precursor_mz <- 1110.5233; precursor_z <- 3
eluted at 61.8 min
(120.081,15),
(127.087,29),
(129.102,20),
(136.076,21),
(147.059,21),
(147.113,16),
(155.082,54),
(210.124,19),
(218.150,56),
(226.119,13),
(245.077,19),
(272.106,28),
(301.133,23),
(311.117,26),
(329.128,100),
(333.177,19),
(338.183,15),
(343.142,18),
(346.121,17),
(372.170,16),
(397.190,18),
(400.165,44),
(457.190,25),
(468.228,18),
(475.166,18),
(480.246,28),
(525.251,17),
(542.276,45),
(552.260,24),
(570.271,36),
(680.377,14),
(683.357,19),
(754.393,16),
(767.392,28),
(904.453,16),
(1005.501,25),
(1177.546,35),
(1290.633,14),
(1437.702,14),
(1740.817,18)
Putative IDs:
1. [+43.0058]-GPMAGILAYTEDEVVSTDFLGDTHSSIFDAK [very strong]
Modified residues: carbamylation on the N-terminus
Formula: C146H221N35O52S
Share of listed intensity explained: 72%
Cleavages seen: 17 of 30
Source protein: Glyceraldehyde-3-phosphate dehydrogenase, testis-specific (GAPDHS, O14556)
Protein positions: 340-370
Protein's organism: Homo sapiens
Residues the ladder does not order: G1-M3, Y9-V15, S16-D18, G21-D22, S25-I27
Matched peaks: 147.113 is y1+ | 218.150 is y2+ | 333.177 is y3+ | 480.246 is y4+ | 767.392 is y7+ | 904.453 is y8+ | 1005.501 is y9+ | 1177.546 is y11+ | 1290.633 is y12+ | 1437.702 is y13+ | 1740.817 is y16+ | 329.128 is b3+ | 400.165 is b4+ | 457.190 is b5+ | 570.271 is b6+ | 683.357 is b7+ | 754.393 is b8+ | 129.102 is y1-H2O+ | 311.117 is b3-H2O+ | 552.260 is b6-H2O+ | 301.133 is a3+ | 372.170 is a4+ | 542.276 is a6+ | 245.077 is int. ED | 475.166 is int. TEDE | 120.081 is Imm-F | 136.076 is Imm-Y

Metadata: Organism of origin: Homo sapiens. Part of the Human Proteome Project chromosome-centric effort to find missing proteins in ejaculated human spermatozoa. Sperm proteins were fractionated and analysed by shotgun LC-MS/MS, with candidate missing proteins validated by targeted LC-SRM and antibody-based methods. Conditions of this sample: material: ejaculated spermatozoa. Proteolysis was carried out with trypsin. The peptide ions were fragmented by HCD.